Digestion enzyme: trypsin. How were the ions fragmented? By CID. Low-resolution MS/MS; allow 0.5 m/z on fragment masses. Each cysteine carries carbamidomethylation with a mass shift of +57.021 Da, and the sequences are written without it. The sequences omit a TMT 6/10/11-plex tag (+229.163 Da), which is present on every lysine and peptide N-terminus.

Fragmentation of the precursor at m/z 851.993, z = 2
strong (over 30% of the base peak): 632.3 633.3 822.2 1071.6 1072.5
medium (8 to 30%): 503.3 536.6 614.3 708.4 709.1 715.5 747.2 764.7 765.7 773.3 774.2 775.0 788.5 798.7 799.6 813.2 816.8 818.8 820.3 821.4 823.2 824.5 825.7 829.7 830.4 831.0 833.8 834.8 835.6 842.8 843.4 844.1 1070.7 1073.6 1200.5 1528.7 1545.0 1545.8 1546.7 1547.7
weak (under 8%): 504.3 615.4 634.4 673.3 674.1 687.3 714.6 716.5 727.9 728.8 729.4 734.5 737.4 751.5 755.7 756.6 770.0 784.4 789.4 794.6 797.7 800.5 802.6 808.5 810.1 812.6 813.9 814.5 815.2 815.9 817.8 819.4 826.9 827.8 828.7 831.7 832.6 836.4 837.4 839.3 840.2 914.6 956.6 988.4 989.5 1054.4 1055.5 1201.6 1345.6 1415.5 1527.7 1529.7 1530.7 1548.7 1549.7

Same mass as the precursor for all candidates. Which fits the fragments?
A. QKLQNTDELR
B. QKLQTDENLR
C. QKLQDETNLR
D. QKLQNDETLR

Answer C: QKLQDETNLR. Tally of matched b and y ions: 13 for A, 11 for B, 16 for C and 13 for D.

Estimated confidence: 99%
Fragment annotation: y4 (503.3), y4 M+1 (504.3), y5-18 (614.3), y5 (632.3), y5 M+1 (633.3), b8(2+) (708.4), b2 (715.5), b2 M+1 (716.5), y6-18 (729.4), y6 (747.2), b3 (828.7), precursor-18(2+) (842.8), b4 (956.6), y8 (988.4), y8 M+1 (989.5), b5 (1071.6), b5 M+1 (1072.5), b6 (1200.5), b6 M+1 (1201.6), b9 (1528.7), b9 M+1 (1529.7)